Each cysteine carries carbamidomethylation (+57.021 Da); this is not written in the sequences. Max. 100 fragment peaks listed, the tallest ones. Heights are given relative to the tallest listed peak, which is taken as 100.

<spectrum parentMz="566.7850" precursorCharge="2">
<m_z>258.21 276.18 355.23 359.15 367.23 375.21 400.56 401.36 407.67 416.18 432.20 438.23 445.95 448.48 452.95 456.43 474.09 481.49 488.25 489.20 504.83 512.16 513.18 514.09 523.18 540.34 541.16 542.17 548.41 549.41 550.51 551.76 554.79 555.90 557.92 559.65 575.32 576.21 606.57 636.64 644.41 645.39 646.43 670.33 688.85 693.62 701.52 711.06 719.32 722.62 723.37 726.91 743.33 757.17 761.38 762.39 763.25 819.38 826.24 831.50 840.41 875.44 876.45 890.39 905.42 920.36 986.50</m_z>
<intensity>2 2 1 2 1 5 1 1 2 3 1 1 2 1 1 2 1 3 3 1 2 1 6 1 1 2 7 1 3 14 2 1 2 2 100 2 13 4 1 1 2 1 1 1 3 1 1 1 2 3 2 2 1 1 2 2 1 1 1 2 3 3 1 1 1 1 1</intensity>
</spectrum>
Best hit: QENWSLVEK (very strong, 99%)
Chemical formula: C50H77N13O17 | Matched intensity: 58% | Cleavages seen: 5 of 8 | Taxon: Ceratopteris richardii | Measured neutral mass: 1131.555 Da | Order not shown by the fragments: Q1-E2, V7-K9
Peak labels:
375.21	y3
488.25	y4
489.20	y4 13C
541.16	b4-NH3
542.17	b4-NH3 13C
557.92	prec-H2O++
575.32	y5
576.21	y5 13C
761.38	y6
840.41	b7-NH3
875.44	y7
876.45	y7 13C

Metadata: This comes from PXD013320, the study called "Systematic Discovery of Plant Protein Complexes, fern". Sample origin: Ceratopteris richardii. Sample conditions: run type: fraction series; material: frond extract; extract: native extract, size exclusion chromatography. The enzyme used for digestion was trypsin. Recorded on Orbitrap Fusion. Low-resolution MS/MS; allow 0.5 m/z on fragment masses.